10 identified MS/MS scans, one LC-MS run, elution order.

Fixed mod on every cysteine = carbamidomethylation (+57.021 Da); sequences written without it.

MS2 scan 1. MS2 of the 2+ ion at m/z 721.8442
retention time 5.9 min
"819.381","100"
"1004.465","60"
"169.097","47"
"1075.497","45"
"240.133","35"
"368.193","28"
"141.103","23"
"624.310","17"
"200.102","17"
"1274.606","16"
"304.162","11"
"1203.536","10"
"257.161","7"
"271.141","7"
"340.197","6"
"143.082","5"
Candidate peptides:
1. PAAQAGQPTSTEER, 0.90
PTMs: none
Elemental formula: C58H95N19O24
Monoisotopic mass: 1441.6797 Da
Order not fixed by the main ion series: P1-A2, G6-Q7, P8-E12, E13-R14
Ions assigned:
* 141.103 = a2
* 143.082 = internal AA
* 169.097 = b2
* 200.102 = internal AQ
* 240.133 = b3
* 271.141 = internal AAQ
* 304.162 = y2
* 340.197 = a4
* 368.193 = b4
* 624.310 = b7
* 819.381 = y7
* 1004.465 = y9
* 1075.497 = y10
* 1274.606 = y12

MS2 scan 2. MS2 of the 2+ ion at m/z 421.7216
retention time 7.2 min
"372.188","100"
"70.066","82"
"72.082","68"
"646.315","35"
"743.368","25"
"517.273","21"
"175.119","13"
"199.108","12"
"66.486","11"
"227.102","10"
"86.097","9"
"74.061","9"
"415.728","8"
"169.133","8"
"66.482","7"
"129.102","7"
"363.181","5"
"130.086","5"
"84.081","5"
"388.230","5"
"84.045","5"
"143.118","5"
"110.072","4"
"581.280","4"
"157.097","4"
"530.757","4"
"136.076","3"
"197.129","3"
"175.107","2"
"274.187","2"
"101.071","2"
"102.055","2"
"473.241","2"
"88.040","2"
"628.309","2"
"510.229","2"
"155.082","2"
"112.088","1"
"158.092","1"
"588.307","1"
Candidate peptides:
1. VPEENVR, 0.99
PTMs: none
Elemental formula: C35H59N11O13
Monoisotopic mass: 841.4294 Da
From protein: Lipoprotein (MXAN_7113, Q1CWJ7)
Order not fixed by the main ion series: none
Ions assigned:
* 70.066 = P immonium
* 72.082 = V immonium
* 84.045 = E-H2O immonium
* 102.055 = E immonium
* 112.088 = R-NH3 immonium
* 158.092 = y1-NH3
* 169.133 = a2
* 175.119 = y1
* 197.129 = b2
* 199.108 = internal PE-CO
* 227.102 = internal PE
* 274.187 = y2
* 363.181 = y6-H2O^2+
* 372.188 = y6^2+
* 388.230 = y3
* 517.273 = y4
* 628.309 = y5-H2O
* 646.315 = y5
* 743.368 = y6

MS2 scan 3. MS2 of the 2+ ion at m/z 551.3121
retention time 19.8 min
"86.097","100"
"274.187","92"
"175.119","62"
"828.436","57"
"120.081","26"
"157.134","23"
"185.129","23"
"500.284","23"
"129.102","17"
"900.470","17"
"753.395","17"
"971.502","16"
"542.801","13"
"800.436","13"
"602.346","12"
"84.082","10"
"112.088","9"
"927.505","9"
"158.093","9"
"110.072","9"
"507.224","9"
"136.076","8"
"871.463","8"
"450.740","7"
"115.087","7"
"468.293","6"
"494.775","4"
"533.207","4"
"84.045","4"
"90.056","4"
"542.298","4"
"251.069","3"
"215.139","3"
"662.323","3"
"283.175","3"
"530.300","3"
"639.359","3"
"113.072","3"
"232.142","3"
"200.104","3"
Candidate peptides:
1. IAFNRPEVR, 0.99
PTMs: none
Elemental formula: C49H80N16O13
Monoisotopic mass: 1100.6091 Da
From protein: 1,4-dihydroxy-2-naphthoyl-CoA synthase (menB, Q1D7L6)
Order not fixed by the main ion series: F3-R5, P6-E7
Ions assigned:
* 84.045 = E-H2O immonium
* 86.097 = L/I immonium
* 112.088 = R-NH3 immonium
* 120.081 = F immonium
* 157.134 = a2
* 158.093 = y1-NH3
* 175.119 = y1
* 185.129 = b2
* 274.187 = y2
* 450.740 = y7-NH3^2+
* 494.775 = y8^2+
* 500.284 = y4
* 542.801 = p-NH3^2+
* 602.346 = b5
* 639.359 = y5-NH3
* 753.395 = y6-NH3
* 800.436 = a7
* 828.436 = b7
* 900.470 = y7-NH3
* 927.505 = b8
* 971.502 = y8-NH3

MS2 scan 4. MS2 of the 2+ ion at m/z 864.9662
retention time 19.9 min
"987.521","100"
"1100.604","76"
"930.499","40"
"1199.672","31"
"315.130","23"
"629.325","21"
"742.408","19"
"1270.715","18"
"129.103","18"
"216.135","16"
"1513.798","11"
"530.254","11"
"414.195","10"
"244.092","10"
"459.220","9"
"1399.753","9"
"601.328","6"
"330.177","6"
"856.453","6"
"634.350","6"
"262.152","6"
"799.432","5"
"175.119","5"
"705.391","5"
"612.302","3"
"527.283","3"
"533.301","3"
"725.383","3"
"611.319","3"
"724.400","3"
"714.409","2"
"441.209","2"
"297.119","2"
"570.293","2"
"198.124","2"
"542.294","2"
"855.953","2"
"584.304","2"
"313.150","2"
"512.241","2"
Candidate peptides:
1. SKNEAVLGPQATGTISR, 0.99
PTMs: none
Elemental formula: C72H125N23O26
Monoisotopic mass: 1727.9166 Da
From protein: Efflux transporter, RND family, MFP subunit (MXAN_2968, Q1D846)
Order not fixed by the main ion series: S1-K2, P9-Q10, G13-I15
Ions assigned:
* 175.119 = y1
* 198.124 = b2-H2O
* 216.135 = b2
* 244.092 = internal NE
* 262.152 = y2
* 297.119 = internal NEA-H2O
* 313.150 = b3-NH3
* 315.130 = internal NEA
* 330.177 = b3
* 414.195 = internal NEAV
* 441.209 = b4-H2O
* 459.220 = b4
* 512.241 = b5-H2O
* 530.254 = b5
* 533.301 = y5
* 542.294 = y11-NH3^2+
* 601.328 = a6
* 611.319 = b6-H2O
* 612.302 = b6-NH3
* 629.325 = b6
* 634.350 = y6
* 705.391 = y7
* 714.409 = a7
* 724.400 = b7-H2O
* 725.383 = b7-NH3
* 742.408 = b7
* 799.432 = b8
* 855.953 = p-H2O^2+
* 856.453 = p-NH3^2+
* 930.499 = y9
* 987.521 = y10
* 1100.604 = y11
* 1199.672 = y12
* 1270.715 = y13
* 1399.753 = y14
* 1513.798 = y15

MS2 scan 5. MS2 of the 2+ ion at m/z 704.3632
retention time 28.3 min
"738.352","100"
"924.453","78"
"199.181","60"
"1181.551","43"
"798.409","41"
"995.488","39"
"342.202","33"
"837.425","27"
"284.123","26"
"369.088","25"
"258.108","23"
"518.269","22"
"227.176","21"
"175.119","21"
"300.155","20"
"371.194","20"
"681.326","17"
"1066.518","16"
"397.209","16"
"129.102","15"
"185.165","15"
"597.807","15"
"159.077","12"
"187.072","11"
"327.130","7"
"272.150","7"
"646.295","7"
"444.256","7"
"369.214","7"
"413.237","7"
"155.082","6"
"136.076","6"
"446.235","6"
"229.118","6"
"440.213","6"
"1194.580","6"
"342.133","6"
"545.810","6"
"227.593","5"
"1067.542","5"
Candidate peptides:
1. LLDAASVGYGAQSR, 0.99
PTMs: none
Elemental formula: C60H98N18O21
Monoisotopic mass: 1406.7154 Da
From protein: Sec-independent protein translocase protein TatC (tatC, Q1CZY2)
Order not fixed by the main ion series: G10-S13
Ions assigned:
* 136.076 = Y immonium
* 159.077 = internal AS
* 175.119 = y1
* 187.072 = internal DA
* 199.181 = a2
* 227.176 = b2
* 229.118 = internal LD
* 258.108 = internal DAA
* 300.155 = internal LDA
* 342.202 = b3
* 371.194 = internal LDAA
* 413.237 = b4
* 518.269 = y5
* 681.326 = y6
* 738.352 = y7
* 837.425 = y8
* 924.453 = y9
* 995.488 = y10
* 1066.518 = y11
* 1181.551 = y12

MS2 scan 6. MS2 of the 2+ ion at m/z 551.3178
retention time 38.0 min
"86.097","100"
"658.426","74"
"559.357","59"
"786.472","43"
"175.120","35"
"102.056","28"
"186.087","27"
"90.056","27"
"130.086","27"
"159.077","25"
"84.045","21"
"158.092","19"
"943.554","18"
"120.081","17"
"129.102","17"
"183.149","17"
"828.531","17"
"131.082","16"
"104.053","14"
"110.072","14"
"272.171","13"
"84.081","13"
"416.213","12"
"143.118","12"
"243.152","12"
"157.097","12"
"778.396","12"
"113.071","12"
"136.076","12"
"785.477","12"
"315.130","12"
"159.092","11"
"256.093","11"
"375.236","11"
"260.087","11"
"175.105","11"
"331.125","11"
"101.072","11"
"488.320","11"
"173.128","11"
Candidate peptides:
1. ASDGLVALTVR, 0.99
PTMs: none
Elemental formula: C47H84N14O16
Monoisotopic mass: 1100.6190 Da
From protein: ABC transporter, ATP-binding protein (MXAN_1547, Q1DC24)
Order not fixed by the main ion series: A1-S2, T9-V10
Ions assigned:
* 86.097 = L/I immonium
* 131.082 = a2
* 158.092 = y1-NH3
* 159.077 = b2
* 175.120 = y1
* 256.093 = b3-H2O
* 260.087 = internal SDG
* 331.125 = b4
* 375.236 = y3
* 488.320 = y4
* 559.357 = y5
* 658.426 = y6
* 828.531 = y8
* 943.554 = y9

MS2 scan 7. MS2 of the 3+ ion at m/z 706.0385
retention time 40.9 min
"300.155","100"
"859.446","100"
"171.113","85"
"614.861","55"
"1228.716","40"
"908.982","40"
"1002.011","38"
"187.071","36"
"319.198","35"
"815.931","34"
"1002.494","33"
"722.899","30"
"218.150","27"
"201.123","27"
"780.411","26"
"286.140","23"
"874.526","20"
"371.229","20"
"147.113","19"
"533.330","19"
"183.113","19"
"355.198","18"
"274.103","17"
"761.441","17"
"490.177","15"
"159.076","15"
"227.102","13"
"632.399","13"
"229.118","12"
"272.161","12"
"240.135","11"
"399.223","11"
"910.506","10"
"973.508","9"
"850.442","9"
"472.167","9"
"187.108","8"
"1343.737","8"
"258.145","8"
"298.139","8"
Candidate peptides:
1. LGEVSADTDPEKLEVTLTAK, 0.99
PTMs: none
Elemental formula: C91H154N22O35
Monoisotopic mass: 2115.0947 Da
From protein: Protein translocase subunit SecD (secD, Q1D3B6)
Order not fixed by the main ion series: P10-K12, T16-L17
Ions assigned:
* 147.113 = y1
* 159.076 = internal SA
* 171.113 = b2
* 187.071 = internal GE
* 187.108 = internal VS
* 201.123 = y2-NH3
* 218.150 = y2
* 227.102 = internal PE
* 229.118 = internal EV
* 240.135 = internal EK-H2O
* 258.145 = internal EK
* 272.161 = a3
* 274.103 = internal SAD
* 286.140 = internal GEV
* 300.155 = b3
* 319.198 = y3
* 355.198 = internal PEK
* 371.229 = a4
* 399.223 = b4
* 533.330 = y5
* 614.861 = y11^2+
* 632.399 = y6
* 722.899 = y13^2+
* 761.441 = y7
* 780.411 = y14^2+
* 815.931 = y15^2+
* 850.442 = y16-H2O^2+
* 859.446 = y16^2+
* 874.526 = y8
* 908.982 = y17^2+
* 973.508 = y18^2+
* 1002.011 = y19^2+
* 1228.716 = y11
* 1343.737 = y12

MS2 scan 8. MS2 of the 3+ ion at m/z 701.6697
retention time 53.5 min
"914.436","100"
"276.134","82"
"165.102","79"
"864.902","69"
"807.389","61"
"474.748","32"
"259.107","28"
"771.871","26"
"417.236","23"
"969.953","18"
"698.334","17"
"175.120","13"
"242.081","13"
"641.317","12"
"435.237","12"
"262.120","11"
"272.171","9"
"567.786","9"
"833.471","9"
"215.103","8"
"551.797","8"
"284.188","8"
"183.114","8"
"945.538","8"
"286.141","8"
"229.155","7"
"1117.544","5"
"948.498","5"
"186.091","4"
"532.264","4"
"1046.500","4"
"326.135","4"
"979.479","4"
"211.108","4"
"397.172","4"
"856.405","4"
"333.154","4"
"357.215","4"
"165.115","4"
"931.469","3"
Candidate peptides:
1. FQVDAFNFADDELRYPR, 0.99
PTMs: none
Elemental formula: C96H135N25O29
Monoisotopic mass: 2101.9858 Da
From protein: Mce family protein (MXAN_3719, Q1D618)
Order not fixed by the main ion series: F1-Q2, E12-R14
Ions assigned:
* 175.120 = y1
* 215.103 = internal VD
* 259.107 = b2-NH3
* 262.120 = internal FN
* 272.171 = y2
* 276.134 = b2
* 286.141 = internal VDA
* 333.154 = internal AFN
* 417.236 = y6^2+
* 435.237 = y3
* 474.748 = y7^2+
* 532.264 = y8^2+
* 567.786 = y9^2+
* 641.317 = y10^2+
* 698.334 = y11^2+
* 771.871 = y12^2+
* 807.389 = y13^2+
* 833.471 = y6
* 864.902 = y14^2+
* 914.436 = y15^2+
* 931.469 = y7-NH3
* 948.498 = y7
* 969.953 = y16-NH3^2+
* 1046.500 = y8-NH3
* 1117.544 = y9-NH3

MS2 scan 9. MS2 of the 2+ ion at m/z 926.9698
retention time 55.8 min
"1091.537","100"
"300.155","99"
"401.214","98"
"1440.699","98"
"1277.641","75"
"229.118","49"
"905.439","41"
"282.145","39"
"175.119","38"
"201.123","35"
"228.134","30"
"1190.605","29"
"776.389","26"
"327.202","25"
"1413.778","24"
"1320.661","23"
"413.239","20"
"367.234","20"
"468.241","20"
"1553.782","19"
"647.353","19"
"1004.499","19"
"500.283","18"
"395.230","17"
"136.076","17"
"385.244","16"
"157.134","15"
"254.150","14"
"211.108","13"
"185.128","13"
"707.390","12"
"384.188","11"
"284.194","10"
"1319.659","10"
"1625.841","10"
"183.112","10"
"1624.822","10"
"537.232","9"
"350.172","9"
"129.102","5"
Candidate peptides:
1. EVAIYSVSVEEFVPER, 0.99
PTMs: none
Elemental formula: C84H129N19O28
Monoisotopic mass: 1851.9254 Da
From protein: Alpha-2-macroglobulin (MXAN_2417, Q1D9N6)
Order not fixed by the main ion series: E1-V2, P14-E15
Ions assigned:
* 136.076 = Y immonium
* 157.134 = internal AI-CO
* 175.119 = y1
* 185.128 = internal AI
* 201.123 = a2
* 211.108 = b2-H2O
* 229.118 = b2
* 282.145 = b3-H2O
* 300.155 = b3
* 350.172 = internal YSV
* 384.188 = y3-NH3
* 385.244 = a4
* 395.230 = b4-H2O
* 401.214 = y3
* 413.239 = b4
* 500.283 = y4
* 647.353 = y5
* 776.389 = y6
* 905.439 = y7
* 1004.499 = y8
* 1091.537 = y9
* 1190.605 = y10
* 1277.641 = y11
* 1440.699 = y12
* 1553.782 = y13
* 1624.822 = y14

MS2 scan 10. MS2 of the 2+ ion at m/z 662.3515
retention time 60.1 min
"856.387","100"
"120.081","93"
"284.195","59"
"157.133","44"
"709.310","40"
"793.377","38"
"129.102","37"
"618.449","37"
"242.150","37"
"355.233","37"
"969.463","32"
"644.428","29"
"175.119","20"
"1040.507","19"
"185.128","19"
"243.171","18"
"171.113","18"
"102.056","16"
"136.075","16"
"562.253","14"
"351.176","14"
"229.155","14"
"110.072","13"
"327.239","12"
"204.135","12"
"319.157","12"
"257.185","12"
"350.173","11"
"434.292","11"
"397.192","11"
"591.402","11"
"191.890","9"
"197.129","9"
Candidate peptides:
1. LGLAIFFNEDGK, 0.99
PTMs: none
Elemental formula: C62H94N14O18
Monoisotopic mass: 1322.6871 Da
From protein: Uncharacterized protein (MXAN_3022, Q1D7Z2)
Order not fixed by the main ion series: L1-G2, N8-E9, G11-K12
Ions assigned:
* 102.056 = E immonium
* 120.081 = F immonium
* 129.102 = y1-H2O
* 157.133 = internal LA-CO
* 171.113 = b2
* 185.128 = internal LA
* 204.135 = y2
* 242.150 = internal GLA
* 284.195 = b3
* 319.157 = y3
* 327.239 = a4
* 355.233 = b4
* 562.253 = y5
* 709.310 = y6
* 856.387 = y7
* 969.463 = y8
* 1040.507 = y9

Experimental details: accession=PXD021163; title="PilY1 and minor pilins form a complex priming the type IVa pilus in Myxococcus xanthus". The sample comes from Myxococcus xanthus DK 1622. Experimental condition: strain: DK1622 derivative. For digestion, trypsin was used. The mass spectrometer used for acquisition was Q Exactive.